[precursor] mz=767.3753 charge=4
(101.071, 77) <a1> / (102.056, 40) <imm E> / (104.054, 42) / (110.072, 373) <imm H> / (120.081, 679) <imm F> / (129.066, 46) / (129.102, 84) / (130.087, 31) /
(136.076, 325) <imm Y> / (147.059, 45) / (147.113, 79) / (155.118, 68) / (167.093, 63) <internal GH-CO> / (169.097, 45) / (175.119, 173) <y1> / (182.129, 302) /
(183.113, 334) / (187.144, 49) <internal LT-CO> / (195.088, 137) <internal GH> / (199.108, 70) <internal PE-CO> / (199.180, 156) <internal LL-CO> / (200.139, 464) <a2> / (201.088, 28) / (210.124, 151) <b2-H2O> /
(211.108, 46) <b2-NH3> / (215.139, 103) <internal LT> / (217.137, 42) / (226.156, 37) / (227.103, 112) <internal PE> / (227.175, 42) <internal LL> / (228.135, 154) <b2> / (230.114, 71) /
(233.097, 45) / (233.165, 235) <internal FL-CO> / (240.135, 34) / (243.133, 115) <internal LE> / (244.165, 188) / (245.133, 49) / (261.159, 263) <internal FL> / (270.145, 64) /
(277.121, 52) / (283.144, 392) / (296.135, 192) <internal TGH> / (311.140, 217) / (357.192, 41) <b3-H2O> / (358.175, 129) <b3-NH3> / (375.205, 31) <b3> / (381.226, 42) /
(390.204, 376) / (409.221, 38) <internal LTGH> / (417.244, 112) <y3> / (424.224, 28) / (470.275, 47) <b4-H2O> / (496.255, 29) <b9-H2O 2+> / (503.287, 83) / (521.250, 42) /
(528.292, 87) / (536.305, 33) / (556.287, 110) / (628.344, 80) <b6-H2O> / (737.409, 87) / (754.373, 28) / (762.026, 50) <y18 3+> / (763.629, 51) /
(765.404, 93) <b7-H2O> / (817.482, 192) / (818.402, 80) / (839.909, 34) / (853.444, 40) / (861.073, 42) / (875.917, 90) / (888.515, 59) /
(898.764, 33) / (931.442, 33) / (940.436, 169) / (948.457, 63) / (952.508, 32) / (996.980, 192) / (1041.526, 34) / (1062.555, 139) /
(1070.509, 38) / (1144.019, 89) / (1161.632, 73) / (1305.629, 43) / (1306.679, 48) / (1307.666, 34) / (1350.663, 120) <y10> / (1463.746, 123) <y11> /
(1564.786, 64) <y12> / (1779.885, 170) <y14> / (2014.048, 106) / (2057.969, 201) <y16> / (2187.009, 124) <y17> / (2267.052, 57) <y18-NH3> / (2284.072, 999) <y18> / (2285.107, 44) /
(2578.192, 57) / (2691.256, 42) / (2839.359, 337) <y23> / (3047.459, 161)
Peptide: QVFLTGHPEYDTNTLLQEYERDLER (prob. 0.99)
PTMs: none
Elemental formula: C135H204N36O46
Calculated monoisotopic mass: 3065.4730 Da
Share of listed intensity explained: 57%
Backbone bonds with an ion: 11 of 24
Neutral mass: 3065.472 Da

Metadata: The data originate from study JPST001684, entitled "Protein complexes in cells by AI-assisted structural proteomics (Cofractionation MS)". Organism: Bacillus subtilis subsp. subtilis str. 168. The peptides result from digestion with trypsin. Spectra from Q Exactive.